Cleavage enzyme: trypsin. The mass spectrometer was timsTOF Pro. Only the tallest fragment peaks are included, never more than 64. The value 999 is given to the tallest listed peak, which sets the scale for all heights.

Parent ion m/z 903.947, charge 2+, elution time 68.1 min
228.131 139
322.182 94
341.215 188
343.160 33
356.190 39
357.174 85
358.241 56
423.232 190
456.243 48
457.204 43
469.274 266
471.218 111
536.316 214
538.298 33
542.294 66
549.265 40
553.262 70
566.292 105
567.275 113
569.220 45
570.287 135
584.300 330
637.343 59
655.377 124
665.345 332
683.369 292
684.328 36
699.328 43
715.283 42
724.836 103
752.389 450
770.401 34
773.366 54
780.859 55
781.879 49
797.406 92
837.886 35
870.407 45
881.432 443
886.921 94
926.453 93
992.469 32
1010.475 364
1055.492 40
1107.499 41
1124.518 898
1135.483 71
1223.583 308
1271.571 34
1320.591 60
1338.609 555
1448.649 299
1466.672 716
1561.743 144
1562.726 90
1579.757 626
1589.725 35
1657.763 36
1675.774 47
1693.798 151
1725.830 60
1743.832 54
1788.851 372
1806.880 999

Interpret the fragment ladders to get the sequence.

Precursor m/z 903.947, charge 2+, neutral mass 1805.879 Da.

y series, C-terminal residue first, counted from water plus a proton (19.018):
y2 322.182: +303.164 = a gap (could be F + R, in either order)
y3 423.232: +101.050 = T
y4 536.316: +113.084 = L/I
y6 752.389: +216.073 = a gap (could be D + T, or E + S, in either order)
y7 881.432: +129.043 = E
y8 1010.475: +129.043 = E
y9 1124.518: +114.043 = N
y10 1223.583: +99.065 = V
y11 1338.609: +115.026 = D
y12 1466.672: +128.063 = Q
y13 1579.757: +113.085 = L/I
y14 1693.798: +114.041 = N
Subtract the last y ion from the whole peptide (MH+): 113.09 = L/I

b series (read from the N-terminus; start 1.007, a proton):
b2 228.131: +227.124 = a gap (could be A + R, or L/I + N, or Q + V, in either order)
b3 341.215: +113.084 = L/I
b4 469.274: +128.059 = Q
b5 584.300: +115.026 = D
b6 683.369: +99.069 = V
b7 797.406: +114.037 = N
b8 926.453: +129.047 = E
b9 1055.492: +129.039 = E
b11 1271.571: +216.079 = a gap (could be D + T, or E + S, in either order)

Putting the steps together: LNLQDVNEE(216.079 Da)LT(303.164 Da). This is not a full sequence. Mass does not tell L from I, so L stands for either.

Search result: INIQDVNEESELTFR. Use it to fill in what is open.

The gap of 216.079 is SE, calculated 216.075.
The gap of 303.164 is FR, calculated 303.170.
Its calculated mass is 1805.880 Da, and the precursor gives 1805.879.

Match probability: 99%
Annotation:
322.182: y2 +FR
423.232: y3 +T
536.316: y4 +L
752.389: y6 +SE
881.432: y7 +E
1010.475: y8 +E
1124.518: y9 +N
1223.583: y10 +V
1338.609: y11 +D
1466.672: y12 +Q
1579.757: y13 +I
1693.798: y14 +N
228.131: b2 +IN
341.215: b3 +I
469.274: b4 +Q
584.300: b5 +D
683.369: b6 +V
797.406: b7 +N
926.453: b8 +E
1055.492: b9 +E
1271.571: b11 +SE
992.469: y8-H2O
1107.499: y9-NH3
1320.591: y11-H2O
1448.649: y12-H2O
724.836: y12-H2O++
1561.743: y13-H2O
1562.726: y13-NH3
1675.774: y14-H2O
566.292: b5-H2O
567.275: b5-NH3
655.377: a6
1806.880: precursor
343.160: internal-QDV
356.190: internal-NIQ
357.174: internal-IQD
456.243: internal-IQDV
457.204: internal-QDVN
471.218: internal-NIQD